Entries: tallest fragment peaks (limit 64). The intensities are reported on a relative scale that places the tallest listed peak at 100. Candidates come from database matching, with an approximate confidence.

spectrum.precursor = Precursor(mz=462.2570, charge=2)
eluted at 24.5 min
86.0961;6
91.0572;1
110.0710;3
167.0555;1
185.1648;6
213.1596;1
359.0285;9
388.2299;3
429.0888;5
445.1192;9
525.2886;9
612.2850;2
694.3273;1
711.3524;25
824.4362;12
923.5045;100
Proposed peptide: VLGEHGRGV, secure, 99%
PTMs: none; Formula: C39H66N14O12; Matched intensity: 86%; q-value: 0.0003; Protein match: Serine palmitoyltransferase 1 (SPTLC1, O15269); Taxon: Homo sapiens; Measured neutral mass: 922.499 Da
Interpreted peaks:
86.10: immonium L/I
110.07: immonium H
185.16: a2+
213.16: b2+
388.23: y4+
525.29: y5+
694.33: y7-NH3+
711.35: y7+
824.44: y8+
923.50: p+

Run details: The material is from Homo sapiens. Recorded for this sample: run type: fraction series; strain: SK-N-MC expressing HLA-A*02:01; material: cells; health: Ewing sarcoma; treatment: untreated; extract: HLA class I peptides (bb7.2 immunoprecipitation); fraction: 1. The analysis was done without digesting the sample with a protease. The mass spectrometer used for acquisition was Orbitrap Fusion.